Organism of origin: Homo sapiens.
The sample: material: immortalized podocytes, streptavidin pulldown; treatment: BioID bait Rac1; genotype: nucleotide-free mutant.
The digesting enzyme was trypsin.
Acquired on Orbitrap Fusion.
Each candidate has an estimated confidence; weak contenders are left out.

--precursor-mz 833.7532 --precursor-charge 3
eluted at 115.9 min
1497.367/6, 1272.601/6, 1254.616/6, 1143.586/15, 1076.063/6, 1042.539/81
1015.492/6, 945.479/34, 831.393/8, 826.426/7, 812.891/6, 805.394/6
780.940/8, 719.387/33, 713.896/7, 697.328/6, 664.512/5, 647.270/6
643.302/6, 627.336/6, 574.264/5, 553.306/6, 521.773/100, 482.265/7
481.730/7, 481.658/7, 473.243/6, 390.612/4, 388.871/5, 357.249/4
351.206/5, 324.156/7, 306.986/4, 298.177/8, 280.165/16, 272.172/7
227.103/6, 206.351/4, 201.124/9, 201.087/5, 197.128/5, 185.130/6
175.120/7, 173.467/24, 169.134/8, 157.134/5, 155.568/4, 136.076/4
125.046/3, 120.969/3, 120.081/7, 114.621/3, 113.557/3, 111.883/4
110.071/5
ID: LAEC(cm)VSVAPVTVETPPEPGATAFR
Confidence in the match: high, 90%
Bond coverage: 8 of 23
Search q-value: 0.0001
Species: Homo sapiens
Residues the ladder does not order: L1-A2, E3-V5, S6-A8, P9-E13, P16-E17, P18-F23
Annotation:
ion	m/z
y1	175.120
y7	719.387
y9	945.479
y9++	473.243
y10	1042.539
y10++	521.773
y11	1143.586
b2	185.130
b5	574.264
b8	831.393
y12-H2O	1254.616
y16-NH3++	826.426
a2	157.134
internal-PV-CO	169.134
internal-PV	197.128
internal-AE	201.087
internal-VT	201.124
internal-PE	227.103
internal-PVT-H2O	280.165
internal-PVT	298.177
internal-PPE	324.156
internal-PVTVET	627.336
immonium F	120.081